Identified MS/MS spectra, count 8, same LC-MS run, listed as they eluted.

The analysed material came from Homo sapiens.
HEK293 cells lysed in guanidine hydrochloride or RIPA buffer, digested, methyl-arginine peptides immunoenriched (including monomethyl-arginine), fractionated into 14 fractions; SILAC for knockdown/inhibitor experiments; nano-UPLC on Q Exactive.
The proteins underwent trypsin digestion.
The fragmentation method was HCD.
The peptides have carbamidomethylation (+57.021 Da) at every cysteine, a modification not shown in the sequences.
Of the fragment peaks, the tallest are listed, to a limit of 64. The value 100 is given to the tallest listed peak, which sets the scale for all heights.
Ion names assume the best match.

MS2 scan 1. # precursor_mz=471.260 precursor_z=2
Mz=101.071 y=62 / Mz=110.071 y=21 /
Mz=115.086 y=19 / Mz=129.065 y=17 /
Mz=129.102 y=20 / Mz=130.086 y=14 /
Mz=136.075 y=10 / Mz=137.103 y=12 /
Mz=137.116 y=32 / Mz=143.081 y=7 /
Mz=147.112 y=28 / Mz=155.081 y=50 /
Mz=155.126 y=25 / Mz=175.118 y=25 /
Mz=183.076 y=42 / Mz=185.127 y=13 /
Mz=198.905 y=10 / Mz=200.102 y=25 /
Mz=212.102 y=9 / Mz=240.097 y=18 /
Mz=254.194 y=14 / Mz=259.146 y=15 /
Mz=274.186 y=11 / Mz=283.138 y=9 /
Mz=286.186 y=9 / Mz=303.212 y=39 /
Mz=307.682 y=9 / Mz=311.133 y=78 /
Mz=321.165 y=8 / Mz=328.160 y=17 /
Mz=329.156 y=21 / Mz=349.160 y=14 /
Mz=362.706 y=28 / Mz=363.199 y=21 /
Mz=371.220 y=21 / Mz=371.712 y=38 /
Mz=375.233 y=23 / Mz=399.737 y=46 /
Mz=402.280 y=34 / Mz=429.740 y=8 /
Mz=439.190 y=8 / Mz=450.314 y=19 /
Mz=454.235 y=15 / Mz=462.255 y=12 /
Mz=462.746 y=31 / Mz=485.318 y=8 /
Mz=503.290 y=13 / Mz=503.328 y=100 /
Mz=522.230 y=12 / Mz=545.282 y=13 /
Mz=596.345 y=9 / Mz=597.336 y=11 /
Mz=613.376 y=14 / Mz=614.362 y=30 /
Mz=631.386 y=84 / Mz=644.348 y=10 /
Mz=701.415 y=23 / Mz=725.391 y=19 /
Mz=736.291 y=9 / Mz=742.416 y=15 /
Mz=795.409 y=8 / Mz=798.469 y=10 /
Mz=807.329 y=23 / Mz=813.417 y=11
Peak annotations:
101.071,immonium Q
129.102,y1-18
130.086,y1-17
147.112,y1
155.081,a2
183.076,b2
200.102,AQ internal
283.138,a3
286.186,y2-17
303.212,y2
307.682,y5-17(2+)
311.133,b3
328.160,AQQ internal
371.220,y6-18(2+)
371.712,y6-17(2+)
402.280,y3
439.190,b4
462.255,precursor-18(2+)
462.746,precursor-17(2+)
485.318,y4-18
503.328,y4
522.230,b5-18
613.376,y5-18
614.362,y5-17
631.386,y5
742.416,y6-17
795.409,b7
Putative peptide: [Gln->pyro-Glu]-QAQQTVRK
Chance of being right: 0.99
Next best: none found
Observed mass: 940.505 Da | Residues whose order the peaks leave open: Q1-A2

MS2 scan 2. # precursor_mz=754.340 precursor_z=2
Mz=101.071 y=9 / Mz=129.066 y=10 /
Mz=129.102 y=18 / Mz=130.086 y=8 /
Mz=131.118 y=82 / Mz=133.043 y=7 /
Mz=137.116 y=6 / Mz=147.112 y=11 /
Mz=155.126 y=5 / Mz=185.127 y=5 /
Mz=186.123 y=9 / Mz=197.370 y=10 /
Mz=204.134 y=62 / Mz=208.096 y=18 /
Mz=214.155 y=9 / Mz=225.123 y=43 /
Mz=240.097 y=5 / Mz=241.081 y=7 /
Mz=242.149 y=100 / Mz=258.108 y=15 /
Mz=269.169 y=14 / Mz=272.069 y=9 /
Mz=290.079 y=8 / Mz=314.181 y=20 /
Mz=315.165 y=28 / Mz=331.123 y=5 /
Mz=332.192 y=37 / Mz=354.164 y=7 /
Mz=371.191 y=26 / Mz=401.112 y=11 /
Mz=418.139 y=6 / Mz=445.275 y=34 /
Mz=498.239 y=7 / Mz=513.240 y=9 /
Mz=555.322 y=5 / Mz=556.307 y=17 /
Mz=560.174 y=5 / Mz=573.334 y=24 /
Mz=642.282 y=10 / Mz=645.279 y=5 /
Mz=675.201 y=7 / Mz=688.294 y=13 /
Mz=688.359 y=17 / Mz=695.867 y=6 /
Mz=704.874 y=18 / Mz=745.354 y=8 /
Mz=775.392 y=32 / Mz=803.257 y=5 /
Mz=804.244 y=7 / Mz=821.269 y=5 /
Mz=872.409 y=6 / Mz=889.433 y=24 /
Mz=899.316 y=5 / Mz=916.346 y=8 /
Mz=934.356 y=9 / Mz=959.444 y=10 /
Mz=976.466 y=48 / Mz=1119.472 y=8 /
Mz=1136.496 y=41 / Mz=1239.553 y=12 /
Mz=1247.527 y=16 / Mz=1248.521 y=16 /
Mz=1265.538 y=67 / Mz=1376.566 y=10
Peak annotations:
101.071,immonium Q
129.102,y1-18
130.086,y1-17
133.043,immonium C(cam)
147.112,y1
186.123,y2-18
204.134,y2
214.155,a2
225.123,b2-17
240.097,QE-18 internal
242.149,b2
258.108,QE internal
272.069,EC-18 internal
290.079,EC internal
314.181,y3-18
315.165,y3-17
331.123,SDQ internal
332.192,y3
354.164,b3-17
371.191,b3
418.139,QEC internal
445.275,y4
556.307,y5-17
573.334,y5
688.294,y12-18(2+)
688.359,y6
775.392,y7
872.409,y8-17
889.433,y8
916.346,b8-18
934.356,b8
959.444,y9-17
976.466,y9
1119.472,y10-17
1136.496,y10
1247.527,y11-18
1248.521,y11-17
1265.538,y11
1376.566,y12-17
Putative peptide: LQECSNSDQLQGK picked at isotope +1
Chance of being right: 0.90
Next best: none found
Observed mass: 1506.665 Da (M+1 peak) | Residues whose order the peaks leave open: L1-Q2

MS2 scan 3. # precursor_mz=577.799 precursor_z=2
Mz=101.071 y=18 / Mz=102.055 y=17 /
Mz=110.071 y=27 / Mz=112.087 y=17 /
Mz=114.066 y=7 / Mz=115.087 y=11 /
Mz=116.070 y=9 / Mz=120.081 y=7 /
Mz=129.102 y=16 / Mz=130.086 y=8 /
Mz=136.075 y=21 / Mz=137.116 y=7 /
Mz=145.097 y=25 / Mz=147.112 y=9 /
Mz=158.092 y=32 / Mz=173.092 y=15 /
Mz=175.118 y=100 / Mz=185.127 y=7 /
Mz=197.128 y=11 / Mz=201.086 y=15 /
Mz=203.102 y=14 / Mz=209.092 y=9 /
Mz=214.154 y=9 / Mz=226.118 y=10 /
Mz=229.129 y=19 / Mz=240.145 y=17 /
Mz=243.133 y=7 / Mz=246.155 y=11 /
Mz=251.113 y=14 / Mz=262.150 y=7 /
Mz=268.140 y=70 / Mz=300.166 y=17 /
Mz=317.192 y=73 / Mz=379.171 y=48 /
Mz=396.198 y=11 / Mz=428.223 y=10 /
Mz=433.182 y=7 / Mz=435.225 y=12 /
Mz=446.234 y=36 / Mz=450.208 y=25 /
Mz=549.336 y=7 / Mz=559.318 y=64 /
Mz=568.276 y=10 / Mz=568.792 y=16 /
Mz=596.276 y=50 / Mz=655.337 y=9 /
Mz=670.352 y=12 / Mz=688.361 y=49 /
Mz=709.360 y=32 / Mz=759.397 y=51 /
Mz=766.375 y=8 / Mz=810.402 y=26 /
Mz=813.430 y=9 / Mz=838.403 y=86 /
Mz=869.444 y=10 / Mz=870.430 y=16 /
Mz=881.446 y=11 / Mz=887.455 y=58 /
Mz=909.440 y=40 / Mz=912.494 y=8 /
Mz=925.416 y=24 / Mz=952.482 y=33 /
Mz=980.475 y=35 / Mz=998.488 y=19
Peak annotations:
101.071,immonium Q
102.055,immonium E
112.087,immonium R-17
158.092,y1-17
173.092,AE-28 internal
175.118,y1
201.086,AE internal
229.129,y2-17
240.145,a2
243.133,EL internal
246.155,y2
251.113,b2-17
268.140,b2
300.166,y3-17
317.192,y3
379.171,b3-17
396.198,b3
428.223,y4-18
435.225,y8-18(2+)
446.234,y4
450.208,b4-17
559.318,y5
568.792,precursor-18(2+)
596.276,b5
670.352,y6-18
688.361,y6
709.360,b6
759.397,y7
838.403,b7
869.444,y8-18
870.430,y8-17
881.446,a8
887.455,y8
909.440,b8
952.482,a9
980.475,b9
Putative peptide: [Gln->pyro-Glu]-QRQAELEAAR
Chance of being right: 0.99
Next best: none found
Observed mass: 1153.583 Da | Residues whose order the peaks leave open: Q1-R2

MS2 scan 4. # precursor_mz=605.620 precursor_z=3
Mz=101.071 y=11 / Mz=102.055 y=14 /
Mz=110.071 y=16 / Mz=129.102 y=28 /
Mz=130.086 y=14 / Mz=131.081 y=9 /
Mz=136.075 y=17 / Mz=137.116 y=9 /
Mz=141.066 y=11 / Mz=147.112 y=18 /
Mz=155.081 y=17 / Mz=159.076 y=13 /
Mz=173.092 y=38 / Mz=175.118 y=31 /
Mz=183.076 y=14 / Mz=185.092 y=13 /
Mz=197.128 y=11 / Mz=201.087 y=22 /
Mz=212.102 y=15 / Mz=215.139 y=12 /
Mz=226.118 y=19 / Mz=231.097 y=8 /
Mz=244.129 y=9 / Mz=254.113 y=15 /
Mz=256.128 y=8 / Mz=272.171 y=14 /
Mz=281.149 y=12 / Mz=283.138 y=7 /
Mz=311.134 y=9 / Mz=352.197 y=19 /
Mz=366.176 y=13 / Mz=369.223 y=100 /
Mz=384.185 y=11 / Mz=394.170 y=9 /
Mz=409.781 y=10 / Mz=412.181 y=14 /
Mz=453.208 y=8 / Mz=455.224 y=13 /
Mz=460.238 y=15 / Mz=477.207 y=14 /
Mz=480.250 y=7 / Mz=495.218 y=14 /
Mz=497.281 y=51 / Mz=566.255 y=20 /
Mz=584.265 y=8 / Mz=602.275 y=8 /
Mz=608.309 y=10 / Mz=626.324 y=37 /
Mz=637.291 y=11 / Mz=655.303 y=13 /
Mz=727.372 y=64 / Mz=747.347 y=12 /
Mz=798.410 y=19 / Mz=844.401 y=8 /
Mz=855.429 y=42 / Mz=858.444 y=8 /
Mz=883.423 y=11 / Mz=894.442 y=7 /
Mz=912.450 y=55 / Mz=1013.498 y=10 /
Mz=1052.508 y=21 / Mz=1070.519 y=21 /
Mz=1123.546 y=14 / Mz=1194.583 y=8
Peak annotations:
101.071,immonium Q
102.055,a1
131.081,GT-28 internal
141.066,GT-18 internal
159.076,GT internal
173.092,a2
175.118,y1
183.076,b2-18
201.087,b2
226.118,QP internal
231.097,TE internal
244.129,a3
254.113,b3-18
272.171,y2
311.134,b4-18
352.197,y3-17
369.223,y3
412.181,b5-18
480.250,y4-17
497.281,y4
584.265,b7-18
602.275,b7
608.309,y5-18
626.324,y5
655.303,b8-18
727.372,y6
798.410,y7
855.429,y8
894.442,y9-18
912.450,y9
1013.498,y10
1052.508,y11-18
1070.519,y11
1123.546,y12-18
1194.583,y13-18
Putative peptide: EAAGTTAAAGTGGATEQPPR picked at isotope +1
Chance of being right: 0.90
Next best: none found
Observed mass: 1813.838 Da (M+1 peak) | Residues whose order the peaks leave open: E1-A2, A3-A7

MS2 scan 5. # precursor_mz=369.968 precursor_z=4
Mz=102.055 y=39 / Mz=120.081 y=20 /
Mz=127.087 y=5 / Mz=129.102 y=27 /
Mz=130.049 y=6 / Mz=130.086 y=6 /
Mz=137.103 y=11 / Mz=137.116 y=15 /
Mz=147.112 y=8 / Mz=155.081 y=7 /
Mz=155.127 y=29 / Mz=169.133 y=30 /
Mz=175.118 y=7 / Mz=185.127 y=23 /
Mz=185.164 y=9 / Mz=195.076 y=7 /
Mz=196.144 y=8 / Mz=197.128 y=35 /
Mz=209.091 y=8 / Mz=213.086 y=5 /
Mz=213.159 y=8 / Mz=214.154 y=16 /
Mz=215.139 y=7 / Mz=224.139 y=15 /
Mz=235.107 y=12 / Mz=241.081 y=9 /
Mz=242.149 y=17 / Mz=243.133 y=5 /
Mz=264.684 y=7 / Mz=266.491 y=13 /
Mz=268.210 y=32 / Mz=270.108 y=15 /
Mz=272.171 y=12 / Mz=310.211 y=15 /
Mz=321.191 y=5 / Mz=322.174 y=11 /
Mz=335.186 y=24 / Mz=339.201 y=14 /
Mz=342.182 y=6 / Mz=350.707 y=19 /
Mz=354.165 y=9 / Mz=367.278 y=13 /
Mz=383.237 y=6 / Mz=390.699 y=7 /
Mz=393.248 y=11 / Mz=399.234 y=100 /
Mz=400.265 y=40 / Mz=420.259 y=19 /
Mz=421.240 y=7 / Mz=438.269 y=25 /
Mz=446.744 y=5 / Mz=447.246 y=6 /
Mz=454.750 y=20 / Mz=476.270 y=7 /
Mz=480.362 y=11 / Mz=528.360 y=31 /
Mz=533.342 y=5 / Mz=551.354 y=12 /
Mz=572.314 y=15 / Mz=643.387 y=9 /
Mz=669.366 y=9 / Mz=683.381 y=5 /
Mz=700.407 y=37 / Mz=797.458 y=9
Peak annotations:
102.055,immonium E
127.087,PG-28 internal
129.102,y1-18
130.086,y1-17
147.112,y1
155.081,PG internal
169.133,PV-28 internal
185.164,VL-28 internal
197.128,PV internal
213.159,VL internal
214.154,a2
215.139,LE-28 internal
224.139,b2-18
242.149,b2
243.133,LE internal
264.684,y4(2+)
266.491,y7(3+)
270.108,PGD internal
310.211,LPV internal
321.191,b3-18
322.174,b3-17
339.201,b3
350.707,y6(2+)
383.237,y3-17
399.234,y7(2+)
400.265,y3
420.259,b4-18
421.240,b4-17
438.269,b4
454.750,y8-18(2+)
528.360,y4
533.342,b5-18
551.354,b5
643.387,y5
683.381,y6-17
700.407,y6
797.458,y7
Putative peptide: QLPVLEPGDKPRK
Chance of being right: 0.99
Next best: none found
Observed mass: 1475.843 Da | Residues whose order the peaks leave open: Q1-L2, P11-R12

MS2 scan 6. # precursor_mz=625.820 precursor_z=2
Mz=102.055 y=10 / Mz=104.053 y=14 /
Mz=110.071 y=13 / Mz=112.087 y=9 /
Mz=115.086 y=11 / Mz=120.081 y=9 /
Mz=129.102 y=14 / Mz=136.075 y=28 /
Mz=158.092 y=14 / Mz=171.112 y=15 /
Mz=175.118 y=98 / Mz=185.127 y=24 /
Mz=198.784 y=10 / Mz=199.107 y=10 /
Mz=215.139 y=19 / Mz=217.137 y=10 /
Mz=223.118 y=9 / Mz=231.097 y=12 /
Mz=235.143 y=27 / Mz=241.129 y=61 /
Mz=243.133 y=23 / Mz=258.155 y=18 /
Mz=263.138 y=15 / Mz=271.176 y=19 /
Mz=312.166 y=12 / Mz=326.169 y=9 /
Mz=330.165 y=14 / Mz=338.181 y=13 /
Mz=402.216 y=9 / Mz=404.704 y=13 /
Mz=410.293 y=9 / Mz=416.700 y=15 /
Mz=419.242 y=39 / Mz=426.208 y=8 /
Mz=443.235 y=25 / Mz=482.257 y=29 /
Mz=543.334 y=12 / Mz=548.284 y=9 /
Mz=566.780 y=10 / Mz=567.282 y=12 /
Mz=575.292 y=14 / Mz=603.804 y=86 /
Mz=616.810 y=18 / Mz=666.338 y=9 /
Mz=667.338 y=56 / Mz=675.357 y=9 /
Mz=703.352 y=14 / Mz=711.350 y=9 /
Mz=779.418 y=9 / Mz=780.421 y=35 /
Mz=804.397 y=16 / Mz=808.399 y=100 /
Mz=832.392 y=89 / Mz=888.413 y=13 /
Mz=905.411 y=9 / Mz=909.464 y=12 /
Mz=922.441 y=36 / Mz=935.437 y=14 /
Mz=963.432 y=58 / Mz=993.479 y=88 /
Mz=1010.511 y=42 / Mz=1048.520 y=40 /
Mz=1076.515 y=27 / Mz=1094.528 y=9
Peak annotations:
102.055,immonium E
104.053,immonium M
112.087,immonium R-17
136.075,immonium Y
158.092,y1-17
175.118,y1
241.129,b2-17
258.155,b2
271.176,y2-17
312.166,b3-17
402.216,y3-17
404.704,y6(2+)
416.700,b7(2+)
419.242,y3
426.208,b4-17
443.235,b4
548.284,y4
566.780,y9-17(2+)
567.282,y9-17(2+) M+1
575.292,y9(2+)
616.810,precursor-18(2+)
675.357,a6
703.352,b6
711.350,y5
804.397,a7
808.399,y6
832.392,b7
905.411,y7-17
922.441,y7
935.437,a8
963.432,b8
993.479,y8
1048.520,a9
1076.515,b9
Putative peptide: TRANPYEMIR
Chance of being right: 0.99
Next best: none found
Observed mass: 1249.625 Da | Residues whose order the peaks leave open: none

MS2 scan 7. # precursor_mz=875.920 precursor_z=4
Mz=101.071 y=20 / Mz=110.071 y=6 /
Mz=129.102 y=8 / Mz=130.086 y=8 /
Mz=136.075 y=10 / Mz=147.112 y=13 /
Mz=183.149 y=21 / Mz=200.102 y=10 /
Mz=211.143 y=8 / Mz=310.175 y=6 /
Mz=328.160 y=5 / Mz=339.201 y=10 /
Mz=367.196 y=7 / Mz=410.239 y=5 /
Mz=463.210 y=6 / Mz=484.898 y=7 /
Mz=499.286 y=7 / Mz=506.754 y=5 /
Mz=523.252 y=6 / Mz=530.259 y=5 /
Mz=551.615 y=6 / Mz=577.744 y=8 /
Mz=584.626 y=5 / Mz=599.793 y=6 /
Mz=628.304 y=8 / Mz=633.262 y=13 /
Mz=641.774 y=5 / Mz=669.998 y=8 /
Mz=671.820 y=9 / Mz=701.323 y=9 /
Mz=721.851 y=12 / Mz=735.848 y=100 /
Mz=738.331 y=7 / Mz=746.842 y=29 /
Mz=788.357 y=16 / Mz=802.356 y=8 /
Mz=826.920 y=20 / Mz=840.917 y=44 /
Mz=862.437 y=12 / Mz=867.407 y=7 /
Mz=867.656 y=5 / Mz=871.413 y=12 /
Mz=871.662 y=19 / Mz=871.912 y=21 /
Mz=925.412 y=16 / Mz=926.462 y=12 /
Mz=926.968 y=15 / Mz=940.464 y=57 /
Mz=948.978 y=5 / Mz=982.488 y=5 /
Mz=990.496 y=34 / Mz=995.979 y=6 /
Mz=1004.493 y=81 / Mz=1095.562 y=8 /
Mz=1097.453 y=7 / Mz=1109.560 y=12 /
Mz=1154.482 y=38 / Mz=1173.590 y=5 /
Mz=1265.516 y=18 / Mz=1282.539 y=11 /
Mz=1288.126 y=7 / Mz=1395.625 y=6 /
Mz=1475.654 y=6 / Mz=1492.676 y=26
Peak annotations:
101.071,immonium Q
110.071,immonium H
129.102,y1-18
130.086,y1-17
136.075,immonium Y
147.112,y1
183.149,PI-28 internal
200.102,AQ internal
211.143,PI internal
310.175,y2
328.160,AQQ internal
339.201,QPI internal
367.196,y3
410.239,QPIA internal
463.210,y8(2+)
506.754,b8(2+)
523.252,b13(3+)
530.259,y4
577.744,y11(2+)
584.626,b15(3+)
599.793,b9(2+)
628.304,b10(2+)
633.262,y12-17(2+)
641.774,y12(2+)
669.998,b17(3+)
671.820,b11(2+)
701.323,y6
735.848,b12(2+)
738.331,y14-17(2+)
746.842,y14(2+)
788.357,y7
802.356,y15-17(2+)
840.917,b14(2+)
871.413,precursor-17(4+)
871.662,precursor-17(4+) M+1
871.912,precursor-17(4+) M+2
925.412,y8
940.464,b16(2+)
995.979,b17-17(2+)
1004.493,b17(2+)
1097.453,y10
1109.560,b19(2+)
1154.482,y11
1173.590,b20(2+)
1265.516,y12-17
1282.539,y12
1288.126,b23(2+)
1395.625,y13
1475.654,y14-17
1492.676,y14
Putative peptide: RRQTNNQNWGSQPIAQQPLQGGDHSGNYGYK picked at isotope +1
Chance of being right: 0.90
Next best: none found
Observed mass: 3499.651 Da (M+1 peak) | Residues whose order the peaks leave open: R1-N8, G22-D23, G26-N27

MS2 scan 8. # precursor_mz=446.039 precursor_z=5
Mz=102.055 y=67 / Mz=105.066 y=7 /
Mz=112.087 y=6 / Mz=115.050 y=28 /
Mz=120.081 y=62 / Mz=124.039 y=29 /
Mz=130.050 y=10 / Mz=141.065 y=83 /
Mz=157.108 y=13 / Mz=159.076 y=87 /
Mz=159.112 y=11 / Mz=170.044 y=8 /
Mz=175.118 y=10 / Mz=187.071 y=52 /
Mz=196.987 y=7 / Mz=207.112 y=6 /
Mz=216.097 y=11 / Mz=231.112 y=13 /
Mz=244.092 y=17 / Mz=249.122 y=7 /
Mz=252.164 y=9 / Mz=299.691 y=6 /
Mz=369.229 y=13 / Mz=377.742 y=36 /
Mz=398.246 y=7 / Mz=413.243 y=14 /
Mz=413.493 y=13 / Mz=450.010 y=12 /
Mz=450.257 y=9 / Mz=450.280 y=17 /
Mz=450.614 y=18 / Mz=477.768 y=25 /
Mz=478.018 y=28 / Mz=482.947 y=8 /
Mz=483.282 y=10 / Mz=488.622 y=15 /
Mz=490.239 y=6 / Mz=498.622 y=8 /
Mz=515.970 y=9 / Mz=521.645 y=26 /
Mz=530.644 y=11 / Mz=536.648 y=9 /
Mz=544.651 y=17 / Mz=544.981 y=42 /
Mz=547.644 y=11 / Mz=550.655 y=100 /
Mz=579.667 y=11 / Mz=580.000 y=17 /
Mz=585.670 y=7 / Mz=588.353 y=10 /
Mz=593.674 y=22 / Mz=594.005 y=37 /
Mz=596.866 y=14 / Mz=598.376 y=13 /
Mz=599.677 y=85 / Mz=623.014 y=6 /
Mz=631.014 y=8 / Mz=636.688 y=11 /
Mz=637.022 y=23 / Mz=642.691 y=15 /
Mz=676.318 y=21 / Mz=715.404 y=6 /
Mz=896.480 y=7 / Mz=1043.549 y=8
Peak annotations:
102.055,immonium E
112.087,immonium R-17
115.050,GG internal
120.081,immonium F
157.108,y1-18
159.076,a2
175.118,y1
187.071,b2
216.097,a3
244.092,b3
252.164,y6(3+)
299.691,y5(2+)
369.229,y6-17(2+)
377.742,y6(2+)
398.246,y10(3+)
450.280,y11(3+)
450.614,y11(3+) M+1
483.282,y8-17(2+)
488.622,y12(3+)
521.645,y13(3+)
550.655,y14(3+)
588.353,y10-17(2+)
596.866,y10(2+)
598.376,y5
599.677,y15(3+)
642.691,y16(3+)
Putative peptide: GEGGEFSVDRPIIDRPIRGR
Chance of being right: 0.99
Next best: none found
Observed mass: 2225.159 Da | Residues whose order the peaks leave open: G1-E2, P11-D14, P16-G19